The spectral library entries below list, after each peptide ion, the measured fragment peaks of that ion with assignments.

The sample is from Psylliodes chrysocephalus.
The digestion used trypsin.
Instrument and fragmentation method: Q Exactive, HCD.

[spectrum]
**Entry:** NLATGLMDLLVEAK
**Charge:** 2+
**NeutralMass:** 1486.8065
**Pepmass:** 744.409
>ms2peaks
120.081   12.1
129.102   10.2 (y1-H2O)
136.076   12.1
147.113   7.6 (y1)
155.118   7.6
169.134   5.4
173.092   5.4 (AT internal)
175.119   9.2
183.113   13.2
183.149   4.9
197.128   7.1
200.139   100.0 (a2)
201.125   5.2 (y2-NH3)
211.108   7.9 (b2-NH3)
215.139   4.7
218.150   10.6 (y2)
228.134   82.8 (b2)
240.134   8.3
245.077   5.0
281.160   5.0 (b3-H2O)
282.146   7.5 (b3-NH3)
299.171   36.2 (b3)
329.181   9.2 (y3-H2O)
347.191   11.7 (y3)
400.219   6.4 (b4)
446.260   14.9 (y4)
559.344   7.7 (y5)
621.840   6.9 (y12-H2O(2+))
672.430   11.4 (y6)
734.913   5.5
735.410   9.6 (prec-H2O(2+))
787.453   11.9 (y7)
918.496   20.2 (y8)
1031.573   6.6 (y9)
1057.591   4.8
1088.601   27.3 (y10)
1140.687   5.7
1189.649   34.5 (y11)
1242.681   4.8 (y12-H2O)
1260.689   28.4 (y12)
Reliability: very high, 99%

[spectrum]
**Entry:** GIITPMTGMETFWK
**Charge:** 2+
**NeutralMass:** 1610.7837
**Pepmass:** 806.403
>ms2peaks
120.081   38.7 (imm F)
129.102   32.6 (y1-H2O)
136.076   60.4
143.118   37.6 (a2)
147.113   19.7 (y1)
159.091   11.7 (imm W)
171.113   36.2 (b2)
175.119   18.0
183.149   12.5
185.129   12.1
185.165   16.1
187.144   18.0 (IT-CO internal)
199.181   35.6 (II-CO internal)
201.105   13.1
215.139   54.2 (IT internal)
227.176   20.6 (II internal)
235.144   12.6
249.123   13.5 (TF internal)
284.196   43.7 (b3)
296.197   12.0
314.207   15.3
333.193   11.3 (y2)
385.247   37.6 (b4)
511.183   21.2
581.312   12.0 (y4)
614.280   45.7 (y10(2+))
664.805   16.4 (y11(2+))
678.404   11.8
732.442   41.2
861.484   24.8
898.414   19.2 (y7)
907.465   41.9
974.573   17.4
999.462   30.2 (y8)
1038.498   32.1
1130.500   11.2 (y9)
1166.566   16.7
1227.553   100.0 (y10)
1328.605   23.0 (y11)
1384.635   18.7
Reliability: very high, 99%

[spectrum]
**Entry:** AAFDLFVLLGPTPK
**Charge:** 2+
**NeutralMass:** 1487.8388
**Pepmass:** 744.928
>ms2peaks
115.087   17.8 (a2)
120.081   100.0 (imm F)
129.102   13.5 (y1-H2O)
143.081   28.1 (b2)
147.113   11.6 (y1)
159.092   12.1
169.097   10.9
197.128   10.7
200.139   36.1
201.123   12.7
228.134   33.7
242.150   13.1
244.165   49.3 (y2)
245.128   12.1
263.103   30.7 (FD internal)
290.150   10.4 (b3)
299.171   17.7
334.140   18.1 (AFD internal)
371.191   17.9
376.187   18.8 (FDL internal)
405.176   34.7 (b4)
424.255   13.6 (y4-H2O)
442.265   17.0 (y4)
447.220   10.7
490.266   15.3 (a5)
499.287   83.8 (y5)
518.261   18.3 (b5)
545.341   11.2
612.372   44.8 (y6)
725.457   51.4 (y7)
779.440   14.5
824.524   59.4 (y8)
945.500   22.3
963.562   22.0
971.592   80.8 (y9)
1062.631   14.1
1084.677   22.0 (y10)
1190.698   11.2
1199.700   27.9 (y11)
1261.722   13.2
Reliability: very high, 99%

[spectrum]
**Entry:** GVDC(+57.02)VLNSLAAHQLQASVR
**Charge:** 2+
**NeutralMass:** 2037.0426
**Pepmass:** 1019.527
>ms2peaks
175.119   27.1 (y1)
272.125   10.4 (b3)
276.065   12.2 (DC(+57.02) internal)
289.151   14.0
341.145   16.4
361.219   21.8 (y3)
375.133   14.5 (VDC(+57.02) internal)
423.189   10.9
432.155   28.7 (b4)
432.256   24.1 (y4)
440.214   20.7
503.228   19.0 (a5)
531.222   26.8 (b5)
545.239   10.4
560.316   27.0 (y5)
644.309   14.9 (b6)
673.404   30.0 (y6)
697.880   22.2 (y13(2+))
741.328   11.0 (b7-NH3)
754.422   30.4 (y14(2+))
801.458   48.5 (y7)
802.474   9.8
803.954   11.0 (y15(2+))
828.354   11.8 (b8-NH3)
845.380   11.0 (b8)
883.969   28.7 (y16(2+))
938.517   83.3 (y8)
941.481   24.6 (y17(2+))
1009.554   72.9 (y9)
1010.543   46.0
1011.018   85.4 (prec-NH3(2+))
1080.591   100.0 (y10)
1193.673   42.5 (y11)
1237.596   12.8 (b12)
1280.708   53.3 (y12)
1365.645   14.3
1394.749   80.2 (y13)
1478.743   10.7 (b14)
1507.833   61.3 (y14)
1606.836   15.5
Reliability: very high, 99%

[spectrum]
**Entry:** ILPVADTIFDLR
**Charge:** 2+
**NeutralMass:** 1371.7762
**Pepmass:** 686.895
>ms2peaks
104.053   5.3
105.606   3.4
120.081   22.3 (imm F)
129.102   6.9
136.076   7.3
159.090   3.1
169.133   92.8 (PV-CO internal)
175.119   10.8 (y1)
183.149   4.3 (LP-CO internal)
197.128   55.1 (PV internal)
199.180   47.8 (a2)
201.123   12.4 (DL-CO internal)
211.144   5.0 (LP internal)
217.136   5.9
227.175   22.7 (b2)
229.118   3.9 (DL internal)
268.165   19.5 (PVA internal)
288.203   74.2 (y2)
305.118   3.6
324.229   4.1 (b3)
383.192   18.4 (PVAD internal)
403.228   3.2 (y3)
466.229   4.5
484.239   7.0 (PVADT internal)
550.298   11.4 (y4)
564.806   6.0 (y10-H2O(2+))
573.811   70.4 (y10(2+))
579.310   3.6
597.322   4.2 (PVADTI internal)
630.354   4.0 (y11(2+))
663.388   9.0 (y5)
668.343   3.1
764.431   20.8 (y6)
859.419   9.7
879.457   26.0 (y7)
932.489   4.3 (y8-H2O)
950.494   100.0 (y8)
1048.526   3.3
1049.559   27.1 (y9)
1146.614   54.6 (y10)
Reliability: very high, 99%